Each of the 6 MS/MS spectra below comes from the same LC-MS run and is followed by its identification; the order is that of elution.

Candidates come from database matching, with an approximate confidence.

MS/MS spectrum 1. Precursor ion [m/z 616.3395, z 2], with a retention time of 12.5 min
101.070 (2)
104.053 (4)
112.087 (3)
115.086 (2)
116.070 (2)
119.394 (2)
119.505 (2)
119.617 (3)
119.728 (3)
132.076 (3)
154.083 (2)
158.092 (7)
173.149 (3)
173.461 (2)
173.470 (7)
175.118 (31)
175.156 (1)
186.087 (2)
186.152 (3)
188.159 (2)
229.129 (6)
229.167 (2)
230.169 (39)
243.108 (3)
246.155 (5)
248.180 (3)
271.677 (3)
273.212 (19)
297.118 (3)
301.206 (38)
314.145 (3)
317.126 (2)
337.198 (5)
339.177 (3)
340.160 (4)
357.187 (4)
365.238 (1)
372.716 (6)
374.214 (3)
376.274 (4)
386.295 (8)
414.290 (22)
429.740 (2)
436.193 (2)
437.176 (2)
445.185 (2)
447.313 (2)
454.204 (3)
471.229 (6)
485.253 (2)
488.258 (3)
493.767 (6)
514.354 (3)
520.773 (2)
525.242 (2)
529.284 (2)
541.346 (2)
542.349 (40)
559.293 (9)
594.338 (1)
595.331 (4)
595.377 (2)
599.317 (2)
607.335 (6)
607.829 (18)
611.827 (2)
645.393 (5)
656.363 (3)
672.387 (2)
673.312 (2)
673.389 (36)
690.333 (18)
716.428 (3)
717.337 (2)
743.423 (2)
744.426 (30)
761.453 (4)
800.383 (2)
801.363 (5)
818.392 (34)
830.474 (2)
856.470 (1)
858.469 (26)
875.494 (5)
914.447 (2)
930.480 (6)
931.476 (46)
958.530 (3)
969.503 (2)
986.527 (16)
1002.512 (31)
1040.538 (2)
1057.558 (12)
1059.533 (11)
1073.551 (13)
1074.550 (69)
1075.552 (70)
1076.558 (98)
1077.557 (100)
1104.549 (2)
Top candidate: (tmt)-AIQMANQAR [near certain, 99%]
Calculated monoisotopic mass: 1230.6706 Da
Order taken from the database: none
Fragment ions:
101.070: imm. Q
104.053: imm. M
112.087: imm. R-NH3
158.092: y1-NH3
175.118: y1
186.087: int. AN
229.129: y2-NH3
230.169: tag ion
243.108: int. NQ
246.155: y2
273.212: a1
301.206: b1
314.145: int. ANQ
317.126: int. MAN
357.187: y3-NH3
374.214: y3
386.295: a2
414.290: b2
445.185: int. QMAN
471.229: y4-NH3
488.258: y4
514.354: a3
542.349: b3
559.293: y5
607.335: p-H2O 2+
607.829: p-NH3 2+
645.393: a4
656.363: b4-NH3
673.312: y6-NH3
673.389: b4
690.333: y6
716.428: a5
744.426: b5
801.363: y7-NH3
818.392: y7
830.474: a6
858.469: b6
914.447: y8-NH3
931.476: y8
958.530: a7
969.503: b7-NH3
986.527: b7
1040.538: b8-NH3
1057.558: b8

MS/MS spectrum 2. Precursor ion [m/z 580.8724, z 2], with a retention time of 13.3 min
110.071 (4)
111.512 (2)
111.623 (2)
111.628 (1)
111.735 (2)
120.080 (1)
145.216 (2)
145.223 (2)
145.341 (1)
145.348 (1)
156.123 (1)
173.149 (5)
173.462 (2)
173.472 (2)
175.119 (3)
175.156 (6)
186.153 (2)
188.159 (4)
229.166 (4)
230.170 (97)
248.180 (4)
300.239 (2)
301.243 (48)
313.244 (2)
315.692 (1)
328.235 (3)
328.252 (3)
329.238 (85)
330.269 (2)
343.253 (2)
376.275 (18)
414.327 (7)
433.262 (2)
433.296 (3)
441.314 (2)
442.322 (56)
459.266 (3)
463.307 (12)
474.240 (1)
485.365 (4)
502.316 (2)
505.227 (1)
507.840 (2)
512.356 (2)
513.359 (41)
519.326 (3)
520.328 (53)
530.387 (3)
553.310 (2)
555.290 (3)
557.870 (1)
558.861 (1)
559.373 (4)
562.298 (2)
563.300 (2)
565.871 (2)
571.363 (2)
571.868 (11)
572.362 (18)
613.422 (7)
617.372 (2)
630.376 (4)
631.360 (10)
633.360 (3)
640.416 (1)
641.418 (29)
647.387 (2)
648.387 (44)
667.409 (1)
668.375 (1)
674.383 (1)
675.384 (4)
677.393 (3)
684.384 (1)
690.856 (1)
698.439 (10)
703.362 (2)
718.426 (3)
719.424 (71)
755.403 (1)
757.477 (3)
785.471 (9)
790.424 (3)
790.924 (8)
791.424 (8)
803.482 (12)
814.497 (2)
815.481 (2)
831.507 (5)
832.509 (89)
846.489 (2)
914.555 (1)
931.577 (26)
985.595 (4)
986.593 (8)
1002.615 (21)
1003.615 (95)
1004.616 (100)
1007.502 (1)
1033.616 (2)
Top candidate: (tmt)-VLAQGSK(tmt) [near certain, 99%]
Calculated monoisotopic mass: 1159.7331 Da
Order taken from the database: none
Fragment ions:
230.170: tag ion
301.243: a1
315.692: y4-H2O 2+
329.238: b1
376.275: y1
414.327: a2
442.322: b2
463.307: y2
485.365: a3
502.316: y3-H2O
513.359: b3
520.328: y3
571.868: p-H2O 2+
572.362: p-NH3 2+
613.422: a4
630.376: y4-H2O
631.360: y4-NH3
641.418: b4
648.387: y4
698.439: b5
719.424: y5
757.477: a6
785.471: b6
814.497: y6-H2O
815.481: y6-NH3
832.509: y6

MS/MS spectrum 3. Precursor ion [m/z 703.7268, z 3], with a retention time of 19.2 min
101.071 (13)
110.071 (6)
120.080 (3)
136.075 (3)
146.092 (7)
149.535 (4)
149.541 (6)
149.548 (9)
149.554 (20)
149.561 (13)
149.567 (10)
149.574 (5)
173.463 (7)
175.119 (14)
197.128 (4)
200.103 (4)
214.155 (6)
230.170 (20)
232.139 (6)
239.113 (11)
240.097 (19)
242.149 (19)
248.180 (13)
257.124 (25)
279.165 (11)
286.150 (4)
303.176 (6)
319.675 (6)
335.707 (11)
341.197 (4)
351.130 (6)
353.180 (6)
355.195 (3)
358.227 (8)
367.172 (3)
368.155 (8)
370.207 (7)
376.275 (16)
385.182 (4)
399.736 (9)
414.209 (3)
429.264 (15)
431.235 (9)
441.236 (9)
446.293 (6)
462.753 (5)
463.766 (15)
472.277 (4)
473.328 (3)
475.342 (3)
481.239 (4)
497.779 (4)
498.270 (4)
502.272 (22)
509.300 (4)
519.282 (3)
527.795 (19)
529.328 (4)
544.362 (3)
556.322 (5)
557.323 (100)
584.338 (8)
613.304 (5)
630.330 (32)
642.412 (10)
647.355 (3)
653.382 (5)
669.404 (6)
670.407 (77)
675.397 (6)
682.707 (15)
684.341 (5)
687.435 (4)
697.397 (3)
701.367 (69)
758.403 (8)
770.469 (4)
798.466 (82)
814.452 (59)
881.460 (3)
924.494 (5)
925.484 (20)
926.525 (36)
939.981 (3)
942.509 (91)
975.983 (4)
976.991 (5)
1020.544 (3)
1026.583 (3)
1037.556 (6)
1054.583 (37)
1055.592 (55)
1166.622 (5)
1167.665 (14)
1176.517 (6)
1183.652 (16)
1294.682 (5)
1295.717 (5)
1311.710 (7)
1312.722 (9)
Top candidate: (tmt)-QAQIQQQIQLAQAQQR [near certain, 99%]
Calculated monoisotopic mass: 2108.1653 Da
Order taken from the database: none
Fragment ions:
101.071: imm. Q
175.119: y1
200.103: int. AQ
214.155: int. QI-CO
230.170: tag ion
242.149: int. QI
257.124: int. QQ
286.150: y2-NH3
303.176: y2
358.227: b1
370.207: int. QIQ
385.182: int. QQQ
414.209: y3-NH3
429.264: b2
431.235: y3
502.272: y4
529.328: a3
557.323: b3
613.304: y5-NH3
630.330: y5
642.412: a4
653.382: b4-NH3
670.407: b4
684.341: y6-NH3
701.367: y6
770.469: a5
798.466: b5
814.452: y7
925.484: y8-NH3
926.525: b6
942.509: y8
1026.583: a7
1037.556: b7-NH3
1054.583: b7
1055.592: y9
1166.622: y10-NH3
1167.665: b8
1183.652: y10
1294.682: y11-NH3
1295.717: b9
1311.710: y11
1312.722: y11 isotope

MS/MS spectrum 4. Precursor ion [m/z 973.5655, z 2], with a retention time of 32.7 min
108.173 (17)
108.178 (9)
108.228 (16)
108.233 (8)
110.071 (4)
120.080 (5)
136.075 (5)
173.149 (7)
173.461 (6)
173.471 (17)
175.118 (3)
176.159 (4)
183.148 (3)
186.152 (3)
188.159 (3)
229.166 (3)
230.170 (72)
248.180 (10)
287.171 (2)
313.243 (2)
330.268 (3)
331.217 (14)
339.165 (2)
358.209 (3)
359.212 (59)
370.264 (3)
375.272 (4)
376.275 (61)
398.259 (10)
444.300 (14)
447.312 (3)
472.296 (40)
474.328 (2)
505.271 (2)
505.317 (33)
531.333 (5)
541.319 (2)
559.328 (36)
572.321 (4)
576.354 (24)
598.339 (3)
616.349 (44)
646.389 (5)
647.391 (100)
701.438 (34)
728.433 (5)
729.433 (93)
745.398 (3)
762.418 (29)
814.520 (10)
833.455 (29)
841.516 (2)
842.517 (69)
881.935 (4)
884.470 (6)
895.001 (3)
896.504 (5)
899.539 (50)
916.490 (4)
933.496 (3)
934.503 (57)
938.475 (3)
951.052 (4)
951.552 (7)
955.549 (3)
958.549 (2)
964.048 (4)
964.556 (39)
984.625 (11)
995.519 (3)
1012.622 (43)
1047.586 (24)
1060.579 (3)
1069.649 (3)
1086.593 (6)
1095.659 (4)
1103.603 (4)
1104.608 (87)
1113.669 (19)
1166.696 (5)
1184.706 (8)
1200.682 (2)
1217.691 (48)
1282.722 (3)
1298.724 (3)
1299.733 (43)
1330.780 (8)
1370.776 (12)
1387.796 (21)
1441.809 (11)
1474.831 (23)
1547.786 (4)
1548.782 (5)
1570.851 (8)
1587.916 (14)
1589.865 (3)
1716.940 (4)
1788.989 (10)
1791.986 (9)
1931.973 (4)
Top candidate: (tmt)-ELSGLLGLTADAAEK(tmt) [near certain, 99%]
Calculated monoisotopic mass: 1945.1138 Da
Order taken from the database: none
Fragment ions:
230.170: tag ion
331.217: a1
359.212: b1
376.275: y1
444.300: a2
472.296: b2
505.317: y2
531.333: a3
541.319: b3-H2O
559.328: b3
576.354: y3
598.339: b4-H2O
616.349: b4
647.391: y4
701.438: a5
729.433: b5
745.398: y5-NH3
762.418: y5
814.520: a6
833.455: y6
842.517: b6
899.539: b7
916.490: y7-H2O
934.503: y7
964.556: p-H2O 2+
984.625: a8
1012.622: b8
1047.586: y8
1086.593: y9-H2O
1095.659: b9-H2O
1104.608: y9
1113.669: b9
1166.696: b10-H2O
1184.706: b10
1217.691: y10
1299.733: b11
1330.780: y11
1370.776: b12
1387.796: y12
1441.809: b13
1474.831: y13
1570.851: b14
1587.916: y14

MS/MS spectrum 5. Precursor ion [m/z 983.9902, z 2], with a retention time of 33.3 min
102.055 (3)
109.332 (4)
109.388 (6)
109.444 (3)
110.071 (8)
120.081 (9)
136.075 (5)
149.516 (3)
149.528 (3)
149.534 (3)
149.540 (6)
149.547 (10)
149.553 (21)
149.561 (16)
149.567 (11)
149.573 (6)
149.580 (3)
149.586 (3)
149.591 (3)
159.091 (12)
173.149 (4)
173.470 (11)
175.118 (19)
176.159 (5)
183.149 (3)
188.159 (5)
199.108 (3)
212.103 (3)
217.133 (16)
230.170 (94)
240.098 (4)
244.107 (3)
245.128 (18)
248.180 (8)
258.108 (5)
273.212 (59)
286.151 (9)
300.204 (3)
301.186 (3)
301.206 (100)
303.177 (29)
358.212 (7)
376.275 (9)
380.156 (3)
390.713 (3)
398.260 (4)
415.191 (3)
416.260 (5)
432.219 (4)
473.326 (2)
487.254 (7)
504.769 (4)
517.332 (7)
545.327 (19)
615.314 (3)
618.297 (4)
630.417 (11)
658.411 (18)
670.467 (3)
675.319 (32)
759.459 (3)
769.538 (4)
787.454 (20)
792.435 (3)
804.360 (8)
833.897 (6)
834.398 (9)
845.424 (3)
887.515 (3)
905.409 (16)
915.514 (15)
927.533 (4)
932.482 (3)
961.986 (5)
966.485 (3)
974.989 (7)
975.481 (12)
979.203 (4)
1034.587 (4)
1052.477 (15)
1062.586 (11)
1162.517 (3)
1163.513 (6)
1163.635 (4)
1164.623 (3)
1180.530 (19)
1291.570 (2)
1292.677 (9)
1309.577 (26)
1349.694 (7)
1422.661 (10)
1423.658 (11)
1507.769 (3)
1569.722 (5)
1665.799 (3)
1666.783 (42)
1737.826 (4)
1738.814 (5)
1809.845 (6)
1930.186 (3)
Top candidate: (tmt)-APFIEQFTEGWEQR [near certain, 99%]
Calculated monoisotopic mass: 1965.9788 Da
Order taken from the database: none
Fragment ions:
102.055: imm. E
120.081: imm. F
159.091: imm. W
175.118: y1
217.133: int. PF-CO
230.170: tag ion
240.098: int. EQ-H2O
244.107: int. GW
245.128: int. PF
258.108: int. EQ
273.212: a1
286.151: y2-NH3
301.206: b1
303.177: y2
358.212: int. PFI
398.260: b2
415.191: y3-NH3
432.219: y3
487.254: int. PFIE
517.332: a3
545.327: b3
615.314: int. PFIEQ
618.297: y4
630.417: a4
658.411: b4
675.319: y5
759.459: a5
787.454: b5
804.360: y6
833.897: y13 2+
834.398: y13 2+ isotope
887.515: a6
905.409: y7
915.514: b6
974.989: p-H2O 2+
975.481: p-NH3 2+
1034.587: a7
1052.477: y8
1062.586: b7
1162.517: y9-H2O
1163.513: y9-NH3
1163.635: b8
1180.530: y9
1291.570: y10-H2O
1292.677: b9
1309.577: y10
1349.694: b10
1422.661: y11
1423.658: y11 isotope
1569.722: y12
1666.783: y13

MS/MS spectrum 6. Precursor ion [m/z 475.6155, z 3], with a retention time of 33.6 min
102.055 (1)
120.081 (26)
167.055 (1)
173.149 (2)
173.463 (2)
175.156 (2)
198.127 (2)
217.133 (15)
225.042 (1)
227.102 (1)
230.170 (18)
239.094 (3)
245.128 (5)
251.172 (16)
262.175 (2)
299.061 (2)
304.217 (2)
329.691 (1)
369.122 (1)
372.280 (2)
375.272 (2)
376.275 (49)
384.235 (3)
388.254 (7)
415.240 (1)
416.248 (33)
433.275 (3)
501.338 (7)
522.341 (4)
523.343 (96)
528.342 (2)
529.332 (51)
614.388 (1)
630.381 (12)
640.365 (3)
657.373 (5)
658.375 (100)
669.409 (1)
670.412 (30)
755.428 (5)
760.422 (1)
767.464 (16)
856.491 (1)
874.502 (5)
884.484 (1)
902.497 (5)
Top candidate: (tmt)-WIEPFFK(tmt) [near certain, 99%]
Calculated monoisotopic mass: 1423.8270 Da
Order taken from the database: none
Fragment ions:
102.055: imm. E
120.081: imm. F
217.133: int. PF-CO
227.102: int. EP
230.170: tag ion
245.128: int. PF
262.175: y2 2+
376.275: y1
384.235: y4 2+
388.254: a1
416.248: b1
501.338: a2
523.343: y2
529.332: b2
630.381: a3
640.365: b3-H2O
658.375: b3
670.412: y3
755.428: b4
767.464: y4
874.502: a5
884.484: b5-H2O
902.497: b5

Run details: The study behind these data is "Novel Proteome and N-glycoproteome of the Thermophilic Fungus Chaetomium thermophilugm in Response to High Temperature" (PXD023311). The origin of the sample is Thermochaetoides thermophila. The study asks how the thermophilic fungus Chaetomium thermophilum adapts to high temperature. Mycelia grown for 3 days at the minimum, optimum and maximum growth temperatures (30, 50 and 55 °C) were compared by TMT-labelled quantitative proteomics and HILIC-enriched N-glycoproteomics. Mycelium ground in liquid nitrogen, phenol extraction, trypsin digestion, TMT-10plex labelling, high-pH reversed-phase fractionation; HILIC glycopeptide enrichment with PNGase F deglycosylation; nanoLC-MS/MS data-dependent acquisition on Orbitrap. Sample conditions: strain: CGMCC 3.17990; material: mycelium; medium: CCM medium; time: 3 days growth; temperature: 30, 50 and 55 °C mixed in one TMT set; fraction: 2. Proteolytic enzyme: trypsin. Instrument: Q Exactive Plus, HCD.